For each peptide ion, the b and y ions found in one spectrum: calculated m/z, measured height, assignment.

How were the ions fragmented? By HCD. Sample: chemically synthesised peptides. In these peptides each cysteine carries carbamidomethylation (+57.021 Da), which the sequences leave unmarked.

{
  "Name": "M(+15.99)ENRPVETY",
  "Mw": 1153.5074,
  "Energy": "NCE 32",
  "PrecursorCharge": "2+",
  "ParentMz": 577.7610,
  "masses": [182.0812, 274.1183, 277.0853, 283.1288, 322.6447, 372.1789, 391.1282, 412.1714, 436.7002, 487.2240, 547.2293, 608.2926, 644.2820, 743.3505, 764.3937, 872.3931, 878.4366, 973.4407, 1007.4792],
  "heights": [989, 80, 90, 869, 60, 120, 20, 30, 260, 120, 270, 50, 20, 450, 100, 999, 260, 230, 90],
  "annotation": ["y1", "b4++", "b2", "y2", "b5++", "b6++", "b3", "y3", "b7++", "b8++", "b4", "y5", "b5", "b6", "y6", "b7", "y7", "b8", "y8"]
}

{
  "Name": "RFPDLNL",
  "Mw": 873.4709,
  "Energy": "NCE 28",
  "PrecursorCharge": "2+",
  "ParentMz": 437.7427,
  "masses": [132.1019, 246.1448, 258.6319, 304.1768, 315.1739, 516.2565, 629.3406, 743.3835],
  "heights": [150, 60, 40, 130, 10, 999, 400, 430],
  "annotation": ["y1", "y2", "b4++", "b2", "b5++", "b4", "b5", "b6"]
}

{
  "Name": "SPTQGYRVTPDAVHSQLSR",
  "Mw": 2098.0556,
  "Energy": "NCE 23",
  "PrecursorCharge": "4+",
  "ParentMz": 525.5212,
  "masses": [185.0921, 364.1959, 449.2487, 495.7538, 555.2885, 562.6288, 590.3256, 605.3150, 638.9976, 671.3484],
  "heights": [230, 77, 77, 154, 307, 461, 77, 384, 999, 154],
  "annotation": ["b2", "y6++", "y8++", "b9++", "y10++", "y15+++", "y5", "y16+++", "y17+++", "y18+++"]
}

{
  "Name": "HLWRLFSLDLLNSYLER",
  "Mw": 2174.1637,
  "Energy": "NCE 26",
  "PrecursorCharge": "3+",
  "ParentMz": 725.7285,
  "masses": [175.1190, 251.1503, 527.3033, 580.3090, 584.8167, 641.3588, 667.3409, 697.9008, 754.9222, 781.3839, 894.4680, 963.0176, 1007.5520, 1019.5596, 1122.5790, 1281.7102],
  "heights": [182, 363, 182, 182, 818, 999, 363, 726, 272, 818, 363, 636, 182, 272, 182, 91],
  "annotation": ["y1", "b2", "b8++", "y4", "b9++", "b10++", "y5", "b11++", "b12++", "y6", "y7", "y15++", "y8", "y16++", "y9", "b10"]
}

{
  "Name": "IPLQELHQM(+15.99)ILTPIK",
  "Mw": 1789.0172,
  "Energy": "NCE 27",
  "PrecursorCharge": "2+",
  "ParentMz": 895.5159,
  "masses": [147.1128, 211.1441, 324.2282, 357.2496, 452.2867, 458.2973, 553.7868, 571.3813, 581.3293, 610.3288, 666.8708, 684.4655, 694.4134, 717.3947, 733.9054, 765.9211, 790.4474, 822.4631, 831.4723, 838.9738, 959.5594, 1096.6183, 1106.5663, 1209.7024, 1219.6504, 1332.7344, 1338.7450, 1433.7821, 1466.8036, 1579.8876],
  "heights": [125, 219, 31, 999, 94, 312, 94, 94, 219, 94, 31, 31, 125, 62, 94, 62, 125, 62, 187, 624, 187, 187, 62, 94, 94, 156, 94, 219, 31, 62],
  "annotation": ["y1", "b2", "b3", "y3", "b4", "y4", "b9++", "y5", "b5", "b10++", "b11++", "y6", "b6", "b12++", "y12++", "b13++", "y13++", "b14++", "b7", "y14++", "y8", "y9", "b9", "y10", "b10", "b11", "y11", "b12", "y12", "y13"]
}

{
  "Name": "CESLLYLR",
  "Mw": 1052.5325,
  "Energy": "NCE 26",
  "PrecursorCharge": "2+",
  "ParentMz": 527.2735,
  "masses": [175.1190, 288.2030, 290.0805, 377.1125, 451.2664, 490.1966, 564.3504, 603.2807, 677.4344, 764.4665, 893.5091],
  "heights": [80, 100, 400, 200, 370, 50, 430, 30, 210, 999, 110],
  "annotation": ["y1", "y2", "b2", "b3", "y3", "b4", "y4", "b5", "y5", "y6", "y7"]
}

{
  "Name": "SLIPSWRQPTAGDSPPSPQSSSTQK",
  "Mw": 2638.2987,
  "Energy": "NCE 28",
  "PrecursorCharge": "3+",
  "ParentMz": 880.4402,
  "masses": [147.1128, 201.1234, 275.1714, 314.2074, 376.2191, 431.7169, 463.2511, 523.7593, 550.2831, 572.2856, 615.8017, 637.3151, 765.3737, 836.3947, 840.4727, 862.4265, 949.4585, 968.5312, 978.4745, 1046.5112, 1071.5142, 1115.0302, 1132.5508, 1143.5641, 1163.5565, 1220.0986, 1230.5961, 1237.6688, 1294.6902, 1345.6230, 1402.6445, 1409.7172, 1496.7493, 1777.8867],
  "heights": [30, 559, 20, 110, 30, 70, 40, 50, 60, 999, 40, 70, 20, 30, 20, 350, 90, 40, 20, 460, 30, 70, 10, 330, 979, 40, 170, 20, 20, 10, 40, 110, 130, 10],
  "annotation": ["y1", "b2", "y2", "b3", "y3", "y8++", "y4", "y10++", "y5", "y11++", "y12++", "y6", "y7", "y17++", "b7", "y8", "y9", "b8", "y19++", "y10", "y20++", "y21++", "b22++", "y11", "y22++", "y23++", "y12", "b11", "b12", "y13", "y14", "b13", "b14", "b17"]
}

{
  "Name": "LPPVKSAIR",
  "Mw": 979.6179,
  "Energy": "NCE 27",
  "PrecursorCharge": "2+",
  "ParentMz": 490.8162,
  "masses": [175.1190, 211.1441, 337.2214, 385.7478, 434.2742, 446.2722, 574.3671, 673.4355, 770.4883, 867.5411],
  "heights": [20, 180, 50, 190, 999, 30, 40, 100, 599, 50],
  "annotation": ["y1", "b2", "y6++", "y7++", "y8++", "y4", "y5", "y6", "y7", "y8"]
}

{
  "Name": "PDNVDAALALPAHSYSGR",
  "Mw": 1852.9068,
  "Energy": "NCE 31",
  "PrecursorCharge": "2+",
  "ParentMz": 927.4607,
  "masses": [175.1190, 213.0870, 319.1725, 327.1299, 426.1983, 482.2358, 541.2253, 569.2678, 612.2624, 683.2995, 706.3267, 768.3781, 777.3638, 796.3835, 821.4208, 867.4207, 874.4166, 987.5007, 1058.5377, 1171.6218, 1242.6589, 1285.6536, 1313.6960, 1428.7230],
  "heights": [60, 110, 30, 400, 230, 50, 280, 80, 110, 180, 80, 50, 50, 100, 20, 140, 999, 300, 490, 330, 220, 20, 150, 210],
  "annotation": ["y1", "b2", "y3", "b3", "b4", "y4", "b5", "y5", "b6", "b7", "y6", "b15++", "y7", "b8", "y16++", "b9", "y8", "y9", "y10", "y11", "y12", "b13", "y13", "y14"]
}

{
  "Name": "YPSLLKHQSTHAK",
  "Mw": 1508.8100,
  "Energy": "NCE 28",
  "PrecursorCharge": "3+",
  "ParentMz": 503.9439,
  "masses": [147.1128, 218.1499, 261.1234, 348.1554, 404.7067, 420.2423, 461.2395, 468.7541, 484.2716, 525.2961, 543.2885, 581.8382, 625.3542, 646.8409, 671.3471, 673.8806, 682.3595, 808.4060, 936.5010],
  "heights": [56, 56, 141, 14, 141, 14, 14, 56, 28, 141, 84, 127, 999, 56, 56, 858, 42, 99, 28],
  "annotation": ["y1", "y2", "b2", "b3", "y7++", "b7++", "b4", "y8++", "b8++", "y9++", "y5", "y10++", "y11++", "b11++", "y6", "y12++", "b12++", "y7", "y8"]
}

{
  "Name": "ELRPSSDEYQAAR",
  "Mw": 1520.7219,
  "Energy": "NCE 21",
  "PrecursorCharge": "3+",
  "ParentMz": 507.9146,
  "masses": [175.1190, 223.1295, 246.1561, 304.6612, 317.1932, 369.1825, 393.1931, 399.2350, 445.2518, 457.7143, 539.2460, 562.2543, 583.3198, 603.2753, 608.3151, 640.3049, 670.3519, 737.3577, 785.3788, 852.3846, 914.4214, 1077.4847],
  "heights": [100, 80, 160, 340, 659, 40, 40, 40, 999, 200, 130, 30, 30, 120, 539, 70, 50, 110, 110, 40, 480, 80],
  "annotation": ["y1", "y4++", "y2", "y5++", "y3", "y6++", "b7++", "b3", "y4", "b8++", "b9++", "y10++", "b5", "b10++", "y5", "y11++", "b6", "y6", "b7", "y7", "b8", "b9"]
}

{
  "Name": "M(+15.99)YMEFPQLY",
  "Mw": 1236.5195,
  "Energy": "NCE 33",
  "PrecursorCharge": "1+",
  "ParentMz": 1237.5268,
  "masses": [182.0812, 311.1060, 423.2238, 442.1465, 520.2766, 571.1891, 667.3450, 718.2575],
  "heights": [110, 559, 110, 629, 999, 460, 260, 110],
  "annotation": ["y1", "b2", "y3", "b3", "y4", "b4", "y5", "b5"]
}

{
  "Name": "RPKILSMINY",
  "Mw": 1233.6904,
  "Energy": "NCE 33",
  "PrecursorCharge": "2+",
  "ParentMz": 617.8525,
  "masses": [182.0812, 254.1611, 296.1241, 348.2318, 382.2561, 409.2082, 413.7520, 470.2940, 495.3402, 527.3155, 608.4243, 695.4563, 826.4968, 939.5808, 1053.6238, 1078.5966],
  "heights": [370, 130, 619, 30, 110, 60, 280, 100, 180, 390, 290, 160, 999, 959, 240, 140],
  "annotation": ["y1", "b2", "y2", "b6++", "b3", "y3", "b7++", "b8++", "b4", "b9++", "b5", "b6", "b7", "b8", "b9", "y9"]
}

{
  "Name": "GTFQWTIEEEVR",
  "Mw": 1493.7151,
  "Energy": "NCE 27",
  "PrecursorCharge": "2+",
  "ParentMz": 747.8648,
  "masses": [159.0764, 175.1190, 274.1874, 306.1448, 403.2299, 434.2034, 531.2667, 532.2725, 595.2960, 620.2827, 661.3151, 668.8303, 721.3304, 774.3992, 834.4145, 875.4469, 1061.5262, 1189.5848, 1336.6532],
  "heights": [30, 70, 100, 30, 70, 140, 20, 160, 70, 140, 410, 70, 50, 380, 20, 999, 979, 160, 20],
  "annotation": ["b2", "y1", "y2", "b3", "y3", "b4", "y8++", "y4", "y9++", "b5", "y5", "y10++", "b6", "y6", "b7", "y7", "y8", "y9", "y10"]
}